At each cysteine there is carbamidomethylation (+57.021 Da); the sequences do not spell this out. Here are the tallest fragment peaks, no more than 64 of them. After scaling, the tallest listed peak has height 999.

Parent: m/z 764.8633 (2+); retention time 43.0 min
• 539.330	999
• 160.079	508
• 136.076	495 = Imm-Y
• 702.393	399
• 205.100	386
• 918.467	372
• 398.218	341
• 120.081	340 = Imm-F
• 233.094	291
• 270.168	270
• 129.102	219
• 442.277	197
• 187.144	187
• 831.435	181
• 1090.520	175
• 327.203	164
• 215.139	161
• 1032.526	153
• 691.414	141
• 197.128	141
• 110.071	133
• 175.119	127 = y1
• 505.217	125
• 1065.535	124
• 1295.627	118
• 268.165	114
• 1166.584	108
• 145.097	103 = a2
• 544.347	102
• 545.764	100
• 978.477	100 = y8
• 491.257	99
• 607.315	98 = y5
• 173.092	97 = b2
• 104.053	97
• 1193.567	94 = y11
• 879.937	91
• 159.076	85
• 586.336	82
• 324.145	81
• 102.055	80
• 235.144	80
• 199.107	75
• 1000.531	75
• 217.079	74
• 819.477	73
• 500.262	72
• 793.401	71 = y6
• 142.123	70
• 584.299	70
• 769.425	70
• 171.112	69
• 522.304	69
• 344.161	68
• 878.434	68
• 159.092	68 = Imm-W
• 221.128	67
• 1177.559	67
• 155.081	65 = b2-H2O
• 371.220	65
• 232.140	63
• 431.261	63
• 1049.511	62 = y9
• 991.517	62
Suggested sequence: TAYGSAGQWGLFDR, probability 90%
Mods: none
Molecular formula: C69H97N19O21
Calculated mass: 1527.7106 Da
Intensity explained: 17%
Measured neutral mass: 1527.712 Da
Cleavage: one end was not made by the enzyme

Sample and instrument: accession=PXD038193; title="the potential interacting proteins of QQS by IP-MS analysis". Source species: Arabidopsis thaliana. Conditions of this sample: material: anthers; time: flower stage 12-15; genotype: QQS overexpression (35S:QQS-Flag); extract: anti-FLAG immunoprecipitation. Protease: trypsin. Instrument and fragmentation method: LTQ, HCD.